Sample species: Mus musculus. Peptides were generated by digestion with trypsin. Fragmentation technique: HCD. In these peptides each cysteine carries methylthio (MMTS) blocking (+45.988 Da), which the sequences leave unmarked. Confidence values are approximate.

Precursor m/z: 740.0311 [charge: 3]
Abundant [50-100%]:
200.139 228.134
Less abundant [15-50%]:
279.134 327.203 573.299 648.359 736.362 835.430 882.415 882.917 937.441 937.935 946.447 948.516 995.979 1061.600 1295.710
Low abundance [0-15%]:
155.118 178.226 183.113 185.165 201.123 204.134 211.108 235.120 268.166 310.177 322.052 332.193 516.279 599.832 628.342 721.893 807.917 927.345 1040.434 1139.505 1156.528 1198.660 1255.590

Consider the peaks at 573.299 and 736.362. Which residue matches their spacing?
A gap of 163.063 fits tyrosine (Y), residue mass 163.063.

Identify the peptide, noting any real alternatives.
NLVQCGDFPHLLVYGPSGAGK [near certain, 99%]

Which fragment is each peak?
200.14 -> a2, 204.13 -> y2, 211.11 -> b2-17, 228.13 -> b2, 235.12 -> internal PH, 310.18 -> b3-17, 322.05 -> internal CGD, 327.20 -> b3, 332.19 -> y4, 516.28 -> y6, 573.30 -> y7, 599.83 -> y12^2, 648.36 -> y13^2, 721.89 -> y14^2, 736.36 -> y8, 807.92 -> y16^2, 835.43 -> y9, 882.42 -> y17^2, 882.92 -> y17^2+i, 937.44 -> y18-18^2, 937.94 -> y18-17^2, 946.45 -> y18^2, 948.52 -> y10, 995.98 -> y19^2, 1061.60 -> y11, 1198.66 -> y12, 1295.71 -> y13